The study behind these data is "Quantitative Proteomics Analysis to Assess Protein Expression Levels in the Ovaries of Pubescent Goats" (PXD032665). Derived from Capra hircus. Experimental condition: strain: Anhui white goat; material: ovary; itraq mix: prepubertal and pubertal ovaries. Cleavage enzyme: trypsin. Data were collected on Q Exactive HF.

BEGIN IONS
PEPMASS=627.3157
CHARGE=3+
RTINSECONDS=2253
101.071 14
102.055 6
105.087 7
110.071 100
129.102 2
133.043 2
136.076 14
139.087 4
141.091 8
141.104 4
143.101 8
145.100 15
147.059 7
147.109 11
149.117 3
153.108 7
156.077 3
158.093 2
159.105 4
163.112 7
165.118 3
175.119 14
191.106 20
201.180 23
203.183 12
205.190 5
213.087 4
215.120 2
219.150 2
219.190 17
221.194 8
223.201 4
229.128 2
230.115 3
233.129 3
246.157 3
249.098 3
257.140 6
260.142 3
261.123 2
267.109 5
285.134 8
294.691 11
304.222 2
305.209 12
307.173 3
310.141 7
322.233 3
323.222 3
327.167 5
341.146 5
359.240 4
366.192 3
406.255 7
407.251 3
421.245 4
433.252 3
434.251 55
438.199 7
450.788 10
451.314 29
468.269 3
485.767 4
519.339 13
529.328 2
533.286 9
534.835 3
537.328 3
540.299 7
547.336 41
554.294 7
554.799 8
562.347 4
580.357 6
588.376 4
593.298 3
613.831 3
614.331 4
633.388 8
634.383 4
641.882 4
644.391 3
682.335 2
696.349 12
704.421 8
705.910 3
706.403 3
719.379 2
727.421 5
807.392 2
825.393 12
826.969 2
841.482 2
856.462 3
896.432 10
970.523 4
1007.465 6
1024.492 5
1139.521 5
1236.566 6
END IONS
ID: [iTRAQ8plex]-ELPPDQAEYC[Propionamide]IAR
Certainty: highly likely
Mods: an iTRAQ 8-plex tag on the N-terminus and propionamide on C10
Chemical formula: C75[13C]7H130N21[15N]O26S
Calculated monoisotopic mass: 1878.9453 Da
Mass error: -10.6 ppm
Explained intensity: 34%
Bond coverage: 12 of 12
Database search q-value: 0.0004
Matched peaks: {"imm. Q": 101.071, "imm. E": 102.055, "imm. Y": 136.076, "y1-NH3": 158.093, "y1": 175.119, "y2-NH3": 229.128, "y2": 246.157, "int(PPD)": 310.141, "int(PDQ)": 341.146, "y3": 359.240, "a1": 406.255, "b1": 434.251, "int(PPDQ)": 438.199, "a2": 519.339, "b2-H2O": 529.328, "y4": 533.286, "b2": 547.336, "b3": 644.391, "y5": 696.349, "y6-H2O": 807.392, "y6": 825.393, "b5": 856.462, "y7": 896.432, "y8-NH3": 1007.465, "y8": 1024.492, "y9": 1139.521, "y10": 1236.566}